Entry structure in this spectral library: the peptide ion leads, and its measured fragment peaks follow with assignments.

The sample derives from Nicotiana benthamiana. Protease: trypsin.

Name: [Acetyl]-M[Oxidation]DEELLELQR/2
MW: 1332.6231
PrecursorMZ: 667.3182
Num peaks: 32
122.634 37
129.789 37
189.684 37
224.421 37
245.072 677
349.504 37
375.120 217
383.704 37
407.133 415
416.250 251
434.111 273
434.128 258 b3
487.212 262
528.275 333 y4-17
529.303 288
545.303 924 y4
560.755 441
564.171 273
596.974 243
600.806 37
658.385 367 y5
659.403 423
771.468 999 y6
883.484 352 y7-17
900.501 273 y7
900.533 262
901.520 270
1011.556 101 y8-18
1096.633 37
1144.592 640 y9
1145.581 198
1159.167 37
Conf.: firm

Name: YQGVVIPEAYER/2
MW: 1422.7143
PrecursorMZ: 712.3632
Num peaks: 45
114.538 18
256.164 185 int. GVV
276.147 36
292.135 532 b2
331.136 192 b3-18
339.201 146
349.153 279 b3
367.188 126
369.242 139
381.208 66
382.675 139 y6^2
384.099 41
384.219 128
391.223 62
413.180 203
419.229 101
420.229 169
448.223 265 b4
502.254 162
502.268 112
512.246 158
519.291 68
521.241 160 y4-17
530.270 98 b5-17
534.308 204
561.300 144
601.937 18
605.786 199
621.827 153 y11-18^2
667.292 123 y5
720.355 114
747.317 100 y6-17
764.354 686 y6
842.403 107
877.435 999 y7
887.455 162
976.506 942 y8
976.756 98
1075.575 55 y9
1076.597 130
1131.465 68
1132.605 860 y10
1261.670 18
1327.099 18
1423.716 405 precursor
Conf.: firm